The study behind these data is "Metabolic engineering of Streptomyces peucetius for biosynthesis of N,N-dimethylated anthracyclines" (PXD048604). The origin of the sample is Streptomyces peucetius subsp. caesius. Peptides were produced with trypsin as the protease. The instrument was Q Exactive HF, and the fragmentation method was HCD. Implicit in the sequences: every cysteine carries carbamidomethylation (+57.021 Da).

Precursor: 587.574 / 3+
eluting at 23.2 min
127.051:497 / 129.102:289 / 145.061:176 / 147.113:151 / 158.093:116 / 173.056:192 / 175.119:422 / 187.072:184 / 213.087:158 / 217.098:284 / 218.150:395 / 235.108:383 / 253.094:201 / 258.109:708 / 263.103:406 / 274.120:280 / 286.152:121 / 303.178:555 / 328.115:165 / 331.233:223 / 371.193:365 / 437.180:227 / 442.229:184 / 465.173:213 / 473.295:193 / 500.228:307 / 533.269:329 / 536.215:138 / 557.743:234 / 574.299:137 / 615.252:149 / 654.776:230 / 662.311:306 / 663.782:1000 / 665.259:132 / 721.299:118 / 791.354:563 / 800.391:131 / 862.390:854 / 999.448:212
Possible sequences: {"GDFDPDDHAEETEQR": "99%"}
Modified residues: none | Cleavages seen: 12 of 14 | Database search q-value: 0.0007 | Neutral mass: 1759.700 Da | Peptide ends: one end was not made by the enzyme
Peak assignments:
- a2, 145.061
- y1-NH3, 158.093
- b2, 173.056
- y1, 175.119
- internal DP, 213.087
- internal DF-CO, 235.108
- internal DH, 253.094
- internal EQ, 258.109
- internal DF, 263.103
- y2-NH3, 286.152
- y2, 303.178
- internal DPD, 328.115
- internal PDDH, 465.173
- y8^2, 500.228
- y4, 533.269
- y9^2, 557.743
- y10^2, 615.252
- y11-H2O^2, 654.776
- y5, 662.311
- y11^2, 663.782
- y12^2, 721.299
- y6, 791.354
- y7, 862.390
- y8, 999.448